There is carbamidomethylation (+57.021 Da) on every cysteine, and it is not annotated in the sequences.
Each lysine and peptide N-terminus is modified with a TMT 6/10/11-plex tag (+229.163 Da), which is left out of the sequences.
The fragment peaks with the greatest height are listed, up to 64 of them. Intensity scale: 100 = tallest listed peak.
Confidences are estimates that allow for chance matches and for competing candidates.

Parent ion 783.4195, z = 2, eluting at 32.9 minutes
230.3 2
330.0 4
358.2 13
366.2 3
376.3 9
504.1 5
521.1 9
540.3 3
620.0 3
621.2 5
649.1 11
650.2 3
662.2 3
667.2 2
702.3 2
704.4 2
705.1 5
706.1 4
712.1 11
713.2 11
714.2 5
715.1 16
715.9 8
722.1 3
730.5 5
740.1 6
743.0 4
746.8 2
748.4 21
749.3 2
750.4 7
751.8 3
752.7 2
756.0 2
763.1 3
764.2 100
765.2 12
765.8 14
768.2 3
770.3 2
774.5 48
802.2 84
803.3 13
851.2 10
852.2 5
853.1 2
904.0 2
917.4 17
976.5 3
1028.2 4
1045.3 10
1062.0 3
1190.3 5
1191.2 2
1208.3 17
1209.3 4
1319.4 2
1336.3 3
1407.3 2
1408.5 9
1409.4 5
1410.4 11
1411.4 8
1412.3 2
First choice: QYQDSPNQK (99%)
Theoretical neutral mass: 1564.8251 Da | Measured neutral mass: 1564.824 Da | Order taken from the database: P6-Q8
Assigned peaks:
m/z 376.3: y1
m/z 715.1: y4
m/z 802.2: y5
m/z 917.4: y6
m/z 1208.3: y8
m/z 521.1: b2
m/z 649.1: b3
m/z 764.2: b4
m/z 851.2: b5
m/z 330.0: a1
m/z 621.2: a3
m/z 358.2: y4++ or b1
m/z 1045.3: y7 or b7-NH3
m/z 774.5: precursor-H2O++
m/z 650.2: b3 13C
m/z 765.2: b4 13C
m/z 803.3: y5 13C
m/z 852.2: b5 13C
m/z 1209.3: y8 13C

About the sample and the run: The sample under study is from Mus musculus. Proteolysis: trypsin. Peptides were fragmented with CID. Fragment masses are of low resolution, good to about 0.5 m/z.